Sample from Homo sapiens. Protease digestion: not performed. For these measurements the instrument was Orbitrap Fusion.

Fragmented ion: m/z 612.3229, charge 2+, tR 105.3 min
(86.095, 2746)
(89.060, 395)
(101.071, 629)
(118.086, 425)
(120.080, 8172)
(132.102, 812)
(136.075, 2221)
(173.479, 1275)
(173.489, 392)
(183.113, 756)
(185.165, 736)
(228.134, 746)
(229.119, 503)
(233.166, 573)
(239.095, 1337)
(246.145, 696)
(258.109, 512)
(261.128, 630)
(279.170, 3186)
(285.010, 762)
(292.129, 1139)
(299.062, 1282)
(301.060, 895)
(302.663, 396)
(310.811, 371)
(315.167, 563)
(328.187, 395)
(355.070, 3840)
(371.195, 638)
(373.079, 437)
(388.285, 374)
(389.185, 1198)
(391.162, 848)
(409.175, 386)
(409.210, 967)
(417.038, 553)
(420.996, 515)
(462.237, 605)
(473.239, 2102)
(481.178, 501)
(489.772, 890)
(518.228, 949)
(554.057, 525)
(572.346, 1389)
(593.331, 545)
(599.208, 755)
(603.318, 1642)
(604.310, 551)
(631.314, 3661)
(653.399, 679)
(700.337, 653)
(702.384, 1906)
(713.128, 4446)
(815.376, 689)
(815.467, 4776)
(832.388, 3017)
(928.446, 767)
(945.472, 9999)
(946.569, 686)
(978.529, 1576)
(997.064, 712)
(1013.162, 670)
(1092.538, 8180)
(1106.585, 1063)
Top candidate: M[Oxidation]LQEISNLFL
Conf.: confident
Elemental formula: C55H90N12O17S; Calculated mass: 1222.6268 Da; Share of listed intensity explained: 52%; Bonds covered: 7 of 9; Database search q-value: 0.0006
Assigned peaks:
- Imm-L/I, 86.10
- Imm-Q, 101.07
- Imm-F, 120.08
- y1, 132.10
- int. NL, 228.13
- int. QE, 258.11
- b2, 261.13
- y2, 279.17
- int. ISN, 315.17
- int. LQE, 371.20
- b3, 389.19
- int. SNLF, 462.24
- b4, 518.23
- y5, 593.33
- precursor-H2O++, 603.32
- b5, 631.31
- b6-H2O, 700.34
- b7, 832.39
- b8-NH3, 928.45
- b8, 945.47
- b9, 1092.54
Probable second peptide in the scan: VLFQDVIYQV (2+), giving y1 118.09, y2 246.15, y3 409.21, b6 702.38, b7 815.47, b8 978.53, b9 1106.59